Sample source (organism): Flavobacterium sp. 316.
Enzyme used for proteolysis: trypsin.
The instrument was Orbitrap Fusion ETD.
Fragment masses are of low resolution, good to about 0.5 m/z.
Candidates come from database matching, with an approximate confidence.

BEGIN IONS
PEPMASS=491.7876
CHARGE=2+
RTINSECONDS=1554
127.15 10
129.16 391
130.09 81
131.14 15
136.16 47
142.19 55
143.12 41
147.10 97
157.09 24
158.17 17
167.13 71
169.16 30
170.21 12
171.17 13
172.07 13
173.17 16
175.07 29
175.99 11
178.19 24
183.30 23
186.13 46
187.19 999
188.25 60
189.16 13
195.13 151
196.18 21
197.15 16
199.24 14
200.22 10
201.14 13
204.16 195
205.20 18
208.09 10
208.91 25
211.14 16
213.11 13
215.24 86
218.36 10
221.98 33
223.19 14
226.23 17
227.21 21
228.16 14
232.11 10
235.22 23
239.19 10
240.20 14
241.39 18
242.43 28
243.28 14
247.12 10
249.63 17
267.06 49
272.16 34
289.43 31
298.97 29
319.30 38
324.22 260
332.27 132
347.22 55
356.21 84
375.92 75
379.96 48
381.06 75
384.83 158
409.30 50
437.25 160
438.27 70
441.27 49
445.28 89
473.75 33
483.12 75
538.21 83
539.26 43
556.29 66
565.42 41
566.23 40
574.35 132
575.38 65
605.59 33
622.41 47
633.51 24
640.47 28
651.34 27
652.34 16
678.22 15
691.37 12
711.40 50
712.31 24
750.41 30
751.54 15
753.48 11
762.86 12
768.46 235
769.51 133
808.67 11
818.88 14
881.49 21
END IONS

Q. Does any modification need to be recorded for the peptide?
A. No modifications to list.

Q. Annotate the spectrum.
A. 147.10 y1; 204.16 y2; 332.27 y3; 445.28 y4; 574.35 y5; 711.40 y6; 356.21 y6^2; 768.46 y7; 384.83 y7^2; 881.49 y8; 441.27 y8^2; 215.24 b2; 272.16 b3; 409.30 b4; 538.21 b5; 651.34 b6; 129.16 y1-H2O; 186.13 y2-H2O; 556.29 y5-H2O; 750.41 y7-H2O; 187.19 a2; 575.38 y5+i; 712.31 y6+i; 751.54 y7-H2O+i; 769.51 y7+i

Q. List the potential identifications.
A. TIGHEIKGK, probability 99%

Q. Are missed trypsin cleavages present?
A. The sequence shows 1: after K7.

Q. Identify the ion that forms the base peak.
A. It is a2 at m/z 187.19: the first 2 residues (TI), charge 1+, minus CO.

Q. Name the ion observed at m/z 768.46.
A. The signal at m/z 768.46 is annotated y7: the last 7 residues (GHEIKGK), charge 1+.